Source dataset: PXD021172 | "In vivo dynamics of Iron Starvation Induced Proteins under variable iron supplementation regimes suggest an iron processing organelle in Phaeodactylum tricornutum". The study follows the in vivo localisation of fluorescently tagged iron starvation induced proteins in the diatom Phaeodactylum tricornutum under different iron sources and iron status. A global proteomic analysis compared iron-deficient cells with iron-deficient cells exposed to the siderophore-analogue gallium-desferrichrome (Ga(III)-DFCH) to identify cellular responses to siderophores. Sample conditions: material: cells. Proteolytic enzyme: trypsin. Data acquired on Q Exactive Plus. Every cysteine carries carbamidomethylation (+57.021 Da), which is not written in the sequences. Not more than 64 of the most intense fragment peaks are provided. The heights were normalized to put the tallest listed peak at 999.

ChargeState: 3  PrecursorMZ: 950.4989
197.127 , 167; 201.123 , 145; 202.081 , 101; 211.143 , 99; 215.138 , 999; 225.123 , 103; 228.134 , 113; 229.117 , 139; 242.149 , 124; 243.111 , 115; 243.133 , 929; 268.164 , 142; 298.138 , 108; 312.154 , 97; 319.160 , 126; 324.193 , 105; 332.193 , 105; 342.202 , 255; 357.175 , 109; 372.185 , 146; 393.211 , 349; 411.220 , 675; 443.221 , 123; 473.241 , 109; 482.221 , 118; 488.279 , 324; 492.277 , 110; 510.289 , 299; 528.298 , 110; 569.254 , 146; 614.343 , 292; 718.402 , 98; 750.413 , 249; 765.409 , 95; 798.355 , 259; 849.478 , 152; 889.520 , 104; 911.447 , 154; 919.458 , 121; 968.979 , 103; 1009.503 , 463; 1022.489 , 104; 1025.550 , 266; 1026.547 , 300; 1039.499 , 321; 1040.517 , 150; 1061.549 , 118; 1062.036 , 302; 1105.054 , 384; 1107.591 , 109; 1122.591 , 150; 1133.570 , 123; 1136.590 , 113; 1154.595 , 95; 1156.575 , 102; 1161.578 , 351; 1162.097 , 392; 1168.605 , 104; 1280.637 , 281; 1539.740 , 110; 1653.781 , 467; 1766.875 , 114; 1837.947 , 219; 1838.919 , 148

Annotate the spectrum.
mz,ion
319.16,y3
482.22,y4
569.25,y5
798.36,y7
911.45,y8
1039.50,y9
1653.78,y14
1766.88,y15
1837.95,y16
919.46,y16++
968.98,y17++
1061.55,y20++
1105.05,y21++
1161.58,y22++
243.13,b2
342.20,b3
528.30,b5
1026.55,b20++
1022.49,y9-NH3
225.12,b2-H2O
324.19,b3-H2O
411.22,b4-H2O
510.29,b5-H2O
215.14,a2
201.12,internal IS
202.08,internal SGG
228.13,internal GAV
229.12,internal ID
242.15,internal QL

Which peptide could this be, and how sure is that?
ELVSVISGGAVAIDEELKQLTQSYGDK (prob. 0.99)

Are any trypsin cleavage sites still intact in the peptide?
1 left uncut: after K18.

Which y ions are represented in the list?
y3, y4, y5, y7, y8, y9, y14, y15, y16, y17, y20, y21 and y22.

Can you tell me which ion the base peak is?
That peak, m/z 215.138, is a2: the first 2 residues (EL), charge 1+, minus CO.

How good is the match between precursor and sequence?
Against the calculated m/z of 950.4975, the error is +1.5 ppm.